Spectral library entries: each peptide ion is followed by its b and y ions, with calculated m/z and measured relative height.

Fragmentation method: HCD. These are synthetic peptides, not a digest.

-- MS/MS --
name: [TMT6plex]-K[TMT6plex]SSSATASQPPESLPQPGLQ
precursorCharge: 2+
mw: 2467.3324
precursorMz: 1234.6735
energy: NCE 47
147.076	8598 (y1)
260.160	3501 (y2)
317.182	700 (y3)
414.235	9999 (y4)
587.428	6298 (b1)
674.460	1300 (b2)
761.492	1800 (b3)
848.524	2700 (b4)
919.561	3000 (b5)
1020.609	3000 (b6)
1091.646	1800 (b7)
1178.678	1800 (b8)
1306.737	900 (b9)

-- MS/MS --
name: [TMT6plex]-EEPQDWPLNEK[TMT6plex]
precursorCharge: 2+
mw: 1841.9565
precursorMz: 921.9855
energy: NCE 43
359.213	9999 (b1)
376.276	4899 (y1)
488.255	8998 (b2)
505.318	2199 (y2)
585.308	1400 (b3)
619.361	2900 (y3)
713.367	1100 (b4)
732.445	900 (y4)
828.394	8100 (b5)
1014.473	600 (b6)
1015.577	800 (y6)
1130.604	200 (y7)

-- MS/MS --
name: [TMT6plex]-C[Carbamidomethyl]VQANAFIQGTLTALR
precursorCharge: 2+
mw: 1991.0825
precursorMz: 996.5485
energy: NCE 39
175.119	3999 (y1)
288.203	500 (y2)
359.240	800 (y3)
390.201	9999 (b1)
460.288	800 (y4)
489.269	3601 (b2)
573.372	500 (y5)
617.328	4499 (b3)
674.420	300 (y6)
688.365	1800 (b4)
731.441	1300 (y7)
802.408	2099 (b5)
859.500	1000 (y8)
873.445	2600 (b6)
972.584	900 (y9)
1020.513	2199 (b7)
1119.652	800 (y10)
1133.598	1000 (b8)
1190.689	800 (y11)
1261.656	400 (b9)
1304.732	1000 (y12)
1375.769	1100 (y13)
1503.828	900 (y14)
1602.896	500 (y15)

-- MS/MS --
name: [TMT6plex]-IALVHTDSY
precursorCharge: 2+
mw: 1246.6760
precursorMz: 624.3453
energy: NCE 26
182.081	300 (y1)
269.113	1100 (y2)
343.254	300 (b1)
382.255	3798 (b5^2)
414.291	500 (b2)
432.779	3798 (b6^2)
485.188	700 (y4)
490.292	9999 (b7^2)
527.375	2600 (b3)
533.808	6498 (b8^2)
622.247	2600 (y5)
626.444	8900 (b4)
721.315	300 (y6)
763.503	3000 (b5)
864.550	300 (b6)
905.436	200 (y8)
979.577	100 (b7)

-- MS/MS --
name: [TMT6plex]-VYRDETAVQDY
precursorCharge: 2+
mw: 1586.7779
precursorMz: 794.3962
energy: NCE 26
182.081	600 (y1)
297.108	400 (y2)
329.239	300 (b1)
425.167	700 (y3)
446.740	300 (b5^2)
492.302	100 (b2)
497.264	300 (b6^2)
524.235	100 (y4)
532.782	800 (b7^2)
582.317	1100 (b8^2)
646.346	3401 (b9^2)
703.859	9999 (b10^2)
763.430	900 (b4)
825.362	100 (y7)
892.473	400 (b5)
993.520	300 (b6)
1064.557	800 (b7)
1163.626	1600 (b8)
1259.554	500 (y10)
1291.684	500 (b9)
1406.711	100 (b10)